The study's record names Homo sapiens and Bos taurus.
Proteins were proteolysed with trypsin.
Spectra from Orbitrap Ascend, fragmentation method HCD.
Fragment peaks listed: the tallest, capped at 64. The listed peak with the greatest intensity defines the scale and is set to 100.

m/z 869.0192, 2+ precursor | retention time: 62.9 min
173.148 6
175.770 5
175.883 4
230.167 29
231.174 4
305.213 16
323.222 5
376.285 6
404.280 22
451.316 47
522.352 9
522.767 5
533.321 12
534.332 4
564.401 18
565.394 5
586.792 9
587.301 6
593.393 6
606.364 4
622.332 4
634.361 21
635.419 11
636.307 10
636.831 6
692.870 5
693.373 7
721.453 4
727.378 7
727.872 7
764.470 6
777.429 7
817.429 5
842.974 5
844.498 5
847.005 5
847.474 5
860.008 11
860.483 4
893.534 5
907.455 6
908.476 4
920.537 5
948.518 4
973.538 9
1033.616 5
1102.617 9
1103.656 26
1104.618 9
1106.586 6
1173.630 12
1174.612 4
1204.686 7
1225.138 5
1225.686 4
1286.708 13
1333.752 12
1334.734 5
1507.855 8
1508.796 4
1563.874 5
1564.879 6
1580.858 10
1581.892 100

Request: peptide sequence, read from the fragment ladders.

The 2+ precursor ion, m/z 869.0192, has neutral mass 1736.024 Da.

y ladder, starting at 19.018 for water plus a proton, read from the C-terminus:
y1 451.316: +432.298 = K(+304.21)
y2 564.401: +113.085 = L/I
y4 764.470: +200.069 = a gap (could be A + E, in either order)
y? 1103.656: +339.186 = a stretch that the mass alone does not identify
y? 1204.686: +101.030 = T
Gap between the last y ion and the whole peptide (MH+): 532.35 = a stretch that the mass alone does not identify

The b ions, taken from the N-terminus, build up from a proton (1.007):
b1 404.280: +403.273 = V with the terminal +304.21
b2 533.321: +129.041 = E
b3 634.361: +101.040 = T
b5 844.498: +210.137 = a gap (could be L/I + P, in either order)
b6 973.538: +129.040 = E
b8 1173.630: +200.092 = a gap (could be A + E, in either order)
b9 1286.708: +113.078 = L/I
From the last b ion to the whole peptide (MH+, less water): 432.31 = K(+304.21)

So far the sequence reads (tmtpro)-VET[gap 210.137]E[gap 200.092]LK(tmtpro), with masses in place of the unread parts. L is written for L/I.

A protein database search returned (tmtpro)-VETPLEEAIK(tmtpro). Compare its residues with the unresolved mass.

- PL: calculated 210.137, observed 210.137
- EA: calculated 200.080, observed 200.092
The peptide's calculated mass is 1736.022 Da.

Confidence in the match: 90%
Ion assignments:
whole tag: 305.213
a1: 376.285
b1: 404.280
y1: 451.316
b2: 533.321
y2: 564.401
a3: 606.364
b3: 634.361
y4: 764.470
b5: 844.498
precursor-H2O++: 860.008
precursor-NH3++: 860.483
y5: 893.534
b6: 973.538
b7: 1102.617
y7: 1103.656
b8: 1173.630
y8: 1204.686
b9: 1286.708
y9: 1333.752